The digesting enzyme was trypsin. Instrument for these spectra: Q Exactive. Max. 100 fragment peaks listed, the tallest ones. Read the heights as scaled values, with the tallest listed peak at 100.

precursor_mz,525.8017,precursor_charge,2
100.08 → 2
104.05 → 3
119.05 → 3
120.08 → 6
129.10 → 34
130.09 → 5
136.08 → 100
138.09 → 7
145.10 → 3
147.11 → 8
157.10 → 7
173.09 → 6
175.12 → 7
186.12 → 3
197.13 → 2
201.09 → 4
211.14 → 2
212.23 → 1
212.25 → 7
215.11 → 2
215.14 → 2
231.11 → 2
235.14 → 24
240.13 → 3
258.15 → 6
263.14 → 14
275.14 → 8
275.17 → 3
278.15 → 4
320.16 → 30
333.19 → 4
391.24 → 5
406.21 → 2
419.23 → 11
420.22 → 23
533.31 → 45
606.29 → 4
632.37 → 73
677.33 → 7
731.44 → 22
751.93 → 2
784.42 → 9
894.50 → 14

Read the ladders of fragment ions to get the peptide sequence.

The neutral mass is 1049.589 Da for the 2+ precursor at m/z 525.8017.

Beginning at water plus a proton (19.018), read the y ions from the C-terminus:
y1 175.12: +156.10 = R
y3 333.19: +158.07 = a gap (could be A + S, or G + T, in either order)
y4 420.22: +87.03 = S
y5 533.31: +113.09 = L/I
y6 632.37: +99.06 = V
y7 731.44: +99.07 = V
y8 894.50: +163.06 = Y
Subtract the last y ion from the whole peptide (MH+): 156.10 = a gap (could be R, or G + V, in either order)

From the N-terminus, the b series, with one proton (1.007) as its origin:
b? 157.10: +156.09 = a gap (could be R, or G + V, in either order)
b? 320.16: +163.06 = Y
b? 419.23: +99.07 = V

So far the sequence reads [156.09]YVVLS[158.07]R, with masses in place of the unread parts. Each L may be isoleucine.

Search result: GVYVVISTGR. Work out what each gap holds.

156.09 Da is GV, whose residues add up to 156.090.
158.07 Da is TG, whose residues add up to 158.069.
Total: 1049.587 Da calculated, 1049.589 Da from the precursor.

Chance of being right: 99%
Fragment assignments:
  136.08 immonium Y
  632.37 y6+
  533.31 y5+
  129.10 a2+
  320.16 b3+
  235.14 internal-VY-CO
  420.22 y4+
  731.44 y7+
  894.50 y8+
  263.14 internal-VY
  419.23 b4+
  175.12 y1+
  157.10 b2+
  391.24 a4+
  333.19 y3+
  215.11 y2-NH3+